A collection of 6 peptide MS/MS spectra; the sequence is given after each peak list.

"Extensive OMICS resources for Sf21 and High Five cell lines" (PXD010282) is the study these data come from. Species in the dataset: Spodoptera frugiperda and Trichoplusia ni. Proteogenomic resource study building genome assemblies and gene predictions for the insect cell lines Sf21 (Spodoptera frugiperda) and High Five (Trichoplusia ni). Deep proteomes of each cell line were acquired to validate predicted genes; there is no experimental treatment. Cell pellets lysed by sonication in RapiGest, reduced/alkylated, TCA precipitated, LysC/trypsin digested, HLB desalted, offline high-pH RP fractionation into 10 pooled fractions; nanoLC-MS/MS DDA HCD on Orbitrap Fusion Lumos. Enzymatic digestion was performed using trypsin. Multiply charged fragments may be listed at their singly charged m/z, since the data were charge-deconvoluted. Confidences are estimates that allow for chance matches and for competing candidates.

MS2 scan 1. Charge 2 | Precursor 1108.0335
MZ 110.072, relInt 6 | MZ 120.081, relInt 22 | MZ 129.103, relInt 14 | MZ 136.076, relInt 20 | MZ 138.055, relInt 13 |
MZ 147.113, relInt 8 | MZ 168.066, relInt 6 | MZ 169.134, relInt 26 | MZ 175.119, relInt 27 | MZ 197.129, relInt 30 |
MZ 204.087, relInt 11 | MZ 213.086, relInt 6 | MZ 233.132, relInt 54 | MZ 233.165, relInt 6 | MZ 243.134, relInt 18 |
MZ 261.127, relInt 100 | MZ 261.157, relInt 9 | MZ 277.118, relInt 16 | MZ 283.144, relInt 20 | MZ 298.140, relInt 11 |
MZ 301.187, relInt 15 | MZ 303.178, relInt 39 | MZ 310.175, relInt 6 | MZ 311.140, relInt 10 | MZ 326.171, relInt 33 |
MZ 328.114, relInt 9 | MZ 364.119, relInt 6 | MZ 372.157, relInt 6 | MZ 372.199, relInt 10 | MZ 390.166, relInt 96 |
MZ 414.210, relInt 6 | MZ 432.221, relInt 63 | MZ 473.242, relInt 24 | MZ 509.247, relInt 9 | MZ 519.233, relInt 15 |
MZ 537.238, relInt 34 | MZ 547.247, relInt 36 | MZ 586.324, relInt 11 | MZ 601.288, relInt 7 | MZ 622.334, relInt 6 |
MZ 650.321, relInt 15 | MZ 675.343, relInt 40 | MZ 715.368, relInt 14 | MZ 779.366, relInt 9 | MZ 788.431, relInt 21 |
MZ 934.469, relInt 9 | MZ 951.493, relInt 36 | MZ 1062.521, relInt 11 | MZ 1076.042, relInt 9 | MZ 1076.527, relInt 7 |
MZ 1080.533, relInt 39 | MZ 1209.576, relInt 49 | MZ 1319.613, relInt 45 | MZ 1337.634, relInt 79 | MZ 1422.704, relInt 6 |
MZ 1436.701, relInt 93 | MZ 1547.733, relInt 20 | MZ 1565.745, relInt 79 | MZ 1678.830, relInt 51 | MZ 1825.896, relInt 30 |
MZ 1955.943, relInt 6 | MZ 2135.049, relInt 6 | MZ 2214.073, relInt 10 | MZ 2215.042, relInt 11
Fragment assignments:
ion	m/z
b2	261.127
b3	390.166
y11	1436.701
y12	1565.745
y10	1337.634
y3	432.221
a2	233.132
y13	1678.830
y9	1209.576
y10-H2O	1319.613
y5	675.343
y2	303.178
y8	1080.533
y7	951.493
y4	547.247
b4	537.238
b3-CH4SO	326.171
b2-CH4SO	197.129
y14	1825.896
y1	175.119
b4-CH4SO	473.242
imm. F	120.081
y6	788.431
y12-H2O	1547.733
imm. Y	136.076
internal LE	243.134
internal EF	277.118
b5	650.321
b6-CH4SO	715.368
y8-H2O	1062.521
b5-CH4SO	586.324
b6	779.366
a4	509.247
internal FL	261.157
y7-NH3	934.469
internal FL-CO	233.165
b3-H2O	372.157
y3-H2O	414.210
Hits:
1. M(ox)LEFLEVQEEYIKDEQR (prob. 0.99)
Measured neutral mass: 2214.052 Da

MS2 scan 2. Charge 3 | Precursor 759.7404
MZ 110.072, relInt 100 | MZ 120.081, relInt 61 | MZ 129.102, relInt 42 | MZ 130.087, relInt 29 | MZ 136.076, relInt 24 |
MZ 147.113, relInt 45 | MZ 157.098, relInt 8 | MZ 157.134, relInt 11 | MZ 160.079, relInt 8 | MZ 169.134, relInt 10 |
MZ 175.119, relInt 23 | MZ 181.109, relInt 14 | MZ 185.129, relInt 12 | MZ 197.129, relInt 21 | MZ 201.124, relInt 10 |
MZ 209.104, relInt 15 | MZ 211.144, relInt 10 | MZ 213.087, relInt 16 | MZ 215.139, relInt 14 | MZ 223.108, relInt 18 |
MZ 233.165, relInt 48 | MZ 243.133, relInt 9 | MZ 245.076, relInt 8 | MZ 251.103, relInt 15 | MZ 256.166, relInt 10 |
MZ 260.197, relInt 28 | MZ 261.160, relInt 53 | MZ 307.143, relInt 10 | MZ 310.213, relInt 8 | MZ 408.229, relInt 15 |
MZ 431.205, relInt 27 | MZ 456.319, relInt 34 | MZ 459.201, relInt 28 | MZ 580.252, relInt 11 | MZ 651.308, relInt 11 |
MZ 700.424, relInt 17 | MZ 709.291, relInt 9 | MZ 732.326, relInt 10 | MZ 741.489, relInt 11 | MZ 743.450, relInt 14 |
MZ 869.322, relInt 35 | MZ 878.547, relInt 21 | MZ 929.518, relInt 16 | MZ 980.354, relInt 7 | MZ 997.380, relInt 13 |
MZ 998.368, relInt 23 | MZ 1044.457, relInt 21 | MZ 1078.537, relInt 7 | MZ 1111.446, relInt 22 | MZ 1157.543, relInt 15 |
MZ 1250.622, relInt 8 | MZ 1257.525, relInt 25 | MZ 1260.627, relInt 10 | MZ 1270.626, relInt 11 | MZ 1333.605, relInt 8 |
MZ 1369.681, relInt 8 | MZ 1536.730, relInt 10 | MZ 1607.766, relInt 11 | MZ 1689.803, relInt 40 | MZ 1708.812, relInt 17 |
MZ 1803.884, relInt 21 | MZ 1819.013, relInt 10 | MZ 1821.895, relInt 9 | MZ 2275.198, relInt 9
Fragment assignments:
ion	m/z
imm. H	110.072
y1	147.113
y1-H2O	129.102
y4	456.319
y1-NH3	130.087
b4	459.201
y2	260.197
a4	431.205
imm. Y	136.076
y8	878.547
b9	1044.457
b16-H2O	1803.884
a2	223.108
b15	1708.812
b2	251.103
b10	1157.543
b14	1607.766
y7	741.489
b11	1270.626
y16	1819.013
b13	1536.730
b16	1821.895
internal LPV	310.213
Hits:
1. SYAHPTC(cam)LNLLEHATLPVIK (prob. 0.99)
Measured neutral mass: 2276.199 Da

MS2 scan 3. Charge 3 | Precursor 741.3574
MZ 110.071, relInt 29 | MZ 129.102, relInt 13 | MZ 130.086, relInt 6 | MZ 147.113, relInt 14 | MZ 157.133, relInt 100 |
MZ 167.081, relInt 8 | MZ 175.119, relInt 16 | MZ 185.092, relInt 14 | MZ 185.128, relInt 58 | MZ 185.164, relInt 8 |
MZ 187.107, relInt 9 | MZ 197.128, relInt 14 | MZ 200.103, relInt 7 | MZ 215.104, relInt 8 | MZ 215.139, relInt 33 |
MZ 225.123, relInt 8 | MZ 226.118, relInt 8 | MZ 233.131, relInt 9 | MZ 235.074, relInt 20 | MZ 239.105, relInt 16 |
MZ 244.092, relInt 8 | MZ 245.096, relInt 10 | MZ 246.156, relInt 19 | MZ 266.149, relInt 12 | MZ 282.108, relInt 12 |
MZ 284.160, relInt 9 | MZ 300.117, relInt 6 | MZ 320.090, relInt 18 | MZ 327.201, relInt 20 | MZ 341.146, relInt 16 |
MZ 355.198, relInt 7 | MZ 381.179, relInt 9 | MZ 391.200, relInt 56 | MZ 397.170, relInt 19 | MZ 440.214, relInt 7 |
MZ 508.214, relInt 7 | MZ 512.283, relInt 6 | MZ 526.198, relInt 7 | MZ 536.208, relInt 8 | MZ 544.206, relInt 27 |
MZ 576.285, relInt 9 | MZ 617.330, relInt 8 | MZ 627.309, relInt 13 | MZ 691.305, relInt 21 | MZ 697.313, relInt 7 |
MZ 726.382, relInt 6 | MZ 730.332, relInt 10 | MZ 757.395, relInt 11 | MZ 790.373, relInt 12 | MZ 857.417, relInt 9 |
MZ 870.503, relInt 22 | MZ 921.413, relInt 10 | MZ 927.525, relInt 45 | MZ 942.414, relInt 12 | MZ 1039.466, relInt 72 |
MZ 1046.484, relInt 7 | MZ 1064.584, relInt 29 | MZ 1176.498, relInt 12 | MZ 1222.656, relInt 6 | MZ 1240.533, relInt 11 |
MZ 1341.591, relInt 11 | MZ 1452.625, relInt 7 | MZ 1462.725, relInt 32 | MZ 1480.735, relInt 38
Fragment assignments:
ion	m/z
a2	157.133
y9	1039.466
b2	185.128
imm. H	110.071
y1	147.113
y1-H2O	129.102
y8	942.414
internal DPS-H2O	282.108
internal PSV-H2O	266.149
y11	1240.533
y12	1341.591
y6	730.332
internal PSV	284.160
y13-NH3	1452.625
internal PSVA	355.198
y1-NH3	130.086
internal DPS	300.117
Hits:
1. AIVDPSVAQTSNPPDHETSEK (prob. 0.90)
Measured neutral mass: 2221.050 Da

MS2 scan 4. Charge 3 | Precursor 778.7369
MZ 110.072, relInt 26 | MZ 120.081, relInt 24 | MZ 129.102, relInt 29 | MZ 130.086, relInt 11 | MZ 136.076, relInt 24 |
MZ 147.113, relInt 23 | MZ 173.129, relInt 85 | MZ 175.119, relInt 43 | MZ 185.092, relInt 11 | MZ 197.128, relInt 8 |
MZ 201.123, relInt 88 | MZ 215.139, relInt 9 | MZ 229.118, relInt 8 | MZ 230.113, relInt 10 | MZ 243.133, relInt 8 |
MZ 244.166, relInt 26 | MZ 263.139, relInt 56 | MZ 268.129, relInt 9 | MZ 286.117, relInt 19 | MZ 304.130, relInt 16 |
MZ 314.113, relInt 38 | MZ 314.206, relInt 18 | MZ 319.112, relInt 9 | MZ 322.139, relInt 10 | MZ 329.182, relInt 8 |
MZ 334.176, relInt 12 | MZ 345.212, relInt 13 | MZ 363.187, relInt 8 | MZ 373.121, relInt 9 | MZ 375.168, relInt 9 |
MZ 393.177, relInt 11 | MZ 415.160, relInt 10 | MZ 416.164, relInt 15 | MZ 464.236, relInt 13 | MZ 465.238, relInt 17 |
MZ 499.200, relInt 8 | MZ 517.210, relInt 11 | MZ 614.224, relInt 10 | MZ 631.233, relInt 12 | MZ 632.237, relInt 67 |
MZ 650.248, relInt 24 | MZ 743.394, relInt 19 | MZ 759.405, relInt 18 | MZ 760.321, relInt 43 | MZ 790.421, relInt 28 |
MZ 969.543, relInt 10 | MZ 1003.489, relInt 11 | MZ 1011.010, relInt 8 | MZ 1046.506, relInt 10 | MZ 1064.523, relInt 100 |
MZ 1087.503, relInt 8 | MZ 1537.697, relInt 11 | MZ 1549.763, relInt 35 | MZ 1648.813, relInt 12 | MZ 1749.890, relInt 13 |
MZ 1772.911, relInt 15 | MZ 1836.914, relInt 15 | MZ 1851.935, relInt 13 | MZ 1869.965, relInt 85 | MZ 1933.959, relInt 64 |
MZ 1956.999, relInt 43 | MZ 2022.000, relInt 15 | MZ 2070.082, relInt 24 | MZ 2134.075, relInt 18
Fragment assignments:
ion	m/z
b2	201.123
a2	173.129
y18-CH4SO	1869.965
y18	1933.959
y19-CH4SO	1956.999
y1	175.119
y14	1549.763
y20-CH4SO	2070.082
b3	314.206
y20	2134.075
y17-CH4SO	1772.911
y17	1836.914
y16	1749.890
y15	1648.813
y4-NH3	517.210
y19²⁺	1011.010
Hits:
1. SLLSPSTVSTVSSSTPLRPM(ox)DR (prob. 0.90)
Measured neutral mass: 2333.189 Da

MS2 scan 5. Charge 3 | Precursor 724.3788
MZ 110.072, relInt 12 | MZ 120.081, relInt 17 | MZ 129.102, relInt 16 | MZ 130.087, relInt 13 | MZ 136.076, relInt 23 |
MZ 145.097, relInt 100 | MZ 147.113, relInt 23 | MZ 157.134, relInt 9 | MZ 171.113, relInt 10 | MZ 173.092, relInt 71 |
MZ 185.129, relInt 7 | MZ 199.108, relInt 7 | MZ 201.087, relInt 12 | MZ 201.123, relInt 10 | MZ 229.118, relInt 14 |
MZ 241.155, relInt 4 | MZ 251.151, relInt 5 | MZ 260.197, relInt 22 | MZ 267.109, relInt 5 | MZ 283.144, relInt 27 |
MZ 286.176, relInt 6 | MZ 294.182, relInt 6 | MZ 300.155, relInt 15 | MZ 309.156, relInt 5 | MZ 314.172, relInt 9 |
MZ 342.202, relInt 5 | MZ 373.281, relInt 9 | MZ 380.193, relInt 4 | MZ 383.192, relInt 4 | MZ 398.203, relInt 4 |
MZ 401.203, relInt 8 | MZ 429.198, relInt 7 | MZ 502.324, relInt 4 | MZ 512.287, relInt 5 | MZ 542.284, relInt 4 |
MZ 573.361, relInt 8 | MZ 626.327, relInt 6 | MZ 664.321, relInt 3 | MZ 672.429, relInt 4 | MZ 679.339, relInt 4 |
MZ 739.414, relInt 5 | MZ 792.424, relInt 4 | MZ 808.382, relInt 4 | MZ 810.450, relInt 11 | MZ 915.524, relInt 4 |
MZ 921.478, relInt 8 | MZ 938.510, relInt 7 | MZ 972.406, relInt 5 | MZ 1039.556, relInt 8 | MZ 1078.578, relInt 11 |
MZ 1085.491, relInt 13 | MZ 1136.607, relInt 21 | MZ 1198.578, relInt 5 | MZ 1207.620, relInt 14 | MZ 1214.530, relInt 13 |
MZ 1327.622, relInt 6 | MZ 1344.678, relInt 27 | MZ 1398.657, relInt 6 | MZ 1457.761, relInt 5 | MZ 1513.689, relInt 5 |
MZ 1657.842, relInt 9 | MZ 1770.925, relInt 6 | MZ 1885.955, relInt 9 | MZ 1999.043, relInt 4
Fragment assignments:
ion	m/z
a2	145.097
b2	173.092
y11	1344.678
y1	147.113
imm. Y	136.076
y2	260.197
y1-H2O	129.102
internal ALD	300.155
internal LD	229.118
y10	1207.620
y1-NH3	130.087
imm. H	110.072
internal AE	201.087
y9	1078.578
internal LD-CO	201.123
internal VA	171.113
y16	1885.955
internal LAE	314.172
y3	373.281
y14	1657.842
internal AL-CO	157.134
y5	573.361
b4	401.203
internal DLAE	429.198
internal AL	185.129
y15	1770.925
b3	286.176
internal LH	251.151
internal LDL	342.202
internal HE	267.109
y12	1457.761
internal ELH	380.193
y4	502.324
y6	672.429
y17	1999.043
b4-H2O	383.192
Hits:
1. TALDLAELHEYNEVAEILK (prob. 0.99)
Measured neutral mass: 2170.115 Da

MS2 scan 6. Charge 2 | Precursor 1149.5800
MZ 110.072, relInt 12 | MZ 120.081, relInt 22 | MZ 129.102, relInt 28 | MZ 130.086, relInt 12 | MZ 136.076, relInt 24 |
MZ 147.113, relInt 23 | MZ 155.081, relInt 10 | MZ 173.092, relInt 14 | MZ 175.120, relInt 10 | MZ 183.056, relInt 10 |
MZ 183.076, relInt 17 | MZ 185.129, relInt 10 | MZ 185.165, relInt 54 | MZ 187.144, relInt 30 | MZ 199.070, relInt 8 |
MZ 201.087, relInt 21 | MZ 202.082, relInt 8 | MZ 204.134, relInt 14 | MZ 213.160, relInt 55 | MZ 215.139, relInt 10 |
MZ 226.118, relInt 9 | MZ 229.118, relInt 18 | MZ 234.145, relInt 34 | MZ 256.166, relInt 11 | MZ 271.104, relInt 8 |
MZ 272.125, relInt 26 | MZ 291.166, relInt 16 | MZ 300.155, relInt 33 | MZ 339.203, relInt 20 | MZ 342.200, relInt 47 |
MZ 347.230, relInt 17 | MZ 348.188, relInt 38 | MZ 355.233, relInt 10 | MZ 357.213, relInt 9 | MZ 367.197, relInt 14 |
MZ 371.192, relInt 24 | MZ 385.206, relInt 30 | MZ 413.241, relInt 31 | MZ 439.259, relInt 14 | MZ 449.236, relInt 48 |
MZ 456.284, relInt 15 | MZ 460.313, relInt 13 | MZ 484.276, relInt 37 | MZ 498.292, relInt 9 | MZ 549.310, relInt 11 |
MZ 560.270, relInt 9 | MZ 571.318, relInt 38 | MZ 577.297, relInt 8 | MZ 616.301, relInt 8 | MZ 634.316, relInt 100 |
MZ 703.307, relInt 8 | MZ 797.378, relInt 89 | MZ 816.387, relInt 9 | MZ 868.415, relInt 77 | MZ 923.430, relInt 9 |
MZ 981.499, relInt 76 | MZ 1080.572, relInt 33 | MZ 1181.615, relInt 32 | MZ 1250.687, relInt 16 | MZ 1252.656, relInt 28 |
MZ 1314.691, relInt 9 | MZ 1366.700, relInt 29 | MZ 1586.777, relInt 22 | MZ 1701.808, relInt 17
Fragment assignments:
ion	m/z
y7	634.316
y8	797.378
y9	868.415
y10	981.499
b2	213.160
a2	185.165
y5	449.236
b3	342.200
y4	348.188
b5	484.276
y11	1080.572
internal VEA	300.155
y12	1181.615
b4	413.241
internal EAAL	385.206
y14	1366.700
y1-H2O	129.102
y13	1252.656
internal EAA	272.125
imm. Y	136.076
internal VEAA	371.192
y1	147.113
y16	1586.777
internal EA	201.087
internal VE	229.118
internal EA-H2O	183.076
y17	1701.808
y3	291.166
a5	456.284
internal AT	173.092
y2	204.134
y1-NH3	130.086
internal AAL	256.166
internal AT-H2O	155.081
internal AL	185.129
y6-NH3	560.270
y6	577.297
internal GSG	202.082
y7-H2O	616.301
Hits:
1. LVEAALDGYNATVLAYGQTGSGK (prob. 0.99)
Measured neutral mass: 2297.145 Da